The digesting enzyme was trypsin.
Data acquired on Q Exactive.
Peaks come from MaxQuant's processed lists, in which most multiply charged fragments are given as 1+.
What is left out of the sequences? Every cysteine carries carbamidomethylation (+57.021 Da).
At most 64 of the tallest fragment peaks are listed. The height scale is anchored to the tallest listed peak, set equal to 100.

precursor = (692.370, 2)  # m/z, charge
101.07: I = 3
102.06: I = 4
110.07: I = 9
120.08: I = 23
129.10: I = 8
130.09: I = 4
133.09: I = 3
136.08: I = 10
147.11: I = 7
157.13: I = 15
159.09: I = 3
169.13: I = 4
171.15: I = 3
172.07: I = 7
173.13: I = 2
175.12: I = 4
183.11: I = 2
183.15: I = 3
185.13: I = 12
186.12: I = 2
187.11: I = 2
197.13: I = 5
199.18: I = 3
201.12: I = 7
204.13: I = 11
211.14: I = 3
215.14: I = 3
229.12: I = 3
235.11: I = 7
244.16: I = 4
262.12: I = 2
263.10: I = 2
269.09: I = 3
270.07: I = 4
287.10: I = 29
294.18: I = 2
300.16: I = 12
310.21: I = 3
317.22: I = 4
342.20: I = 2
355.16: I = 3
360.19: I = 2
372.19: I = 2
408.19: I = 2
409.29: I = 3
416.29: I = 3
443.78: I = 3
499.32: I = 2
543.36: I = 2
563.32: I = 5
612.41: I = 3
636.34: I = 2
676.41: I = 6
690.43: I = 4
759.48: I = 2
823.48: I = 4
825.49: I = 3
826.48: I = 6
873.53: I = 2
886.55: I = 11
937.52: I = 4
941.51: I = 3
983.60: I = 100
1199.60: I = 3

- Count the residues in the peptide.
  12 residues long.

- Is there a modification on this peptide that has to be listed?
  Yes: oxidation on M8.

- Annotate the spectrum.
  imm(F) (120.08) | y1-H2O (129.10) | y1-NH3 (130.09) | y1 (147.11) | a2 (157.13) | b2 (185.13) | y2-H2O (186.12) | y2-NH3 (187.11) | y2 (204.13) | b3 (300.16) | y3 (317.22) | IM(+15.99)V internal (360.19) | y4 (416.29) | y5-CH4SO (499.32) | y5 (563.32) | y6-CH4SO (612.41) | y6 (676.41) | y7-CH4SO (759.48) | y7 (823.48) | y8 (937.52)

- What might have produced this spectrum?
  LADFNFIM(+15.99)VLGK
Reliability: 99%

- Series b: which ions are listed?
  b2 and b3.

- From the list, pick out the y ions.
  y1, y2, y3, y4, y5, y6, y7 and y8.

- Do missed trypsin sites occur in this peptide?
  None present.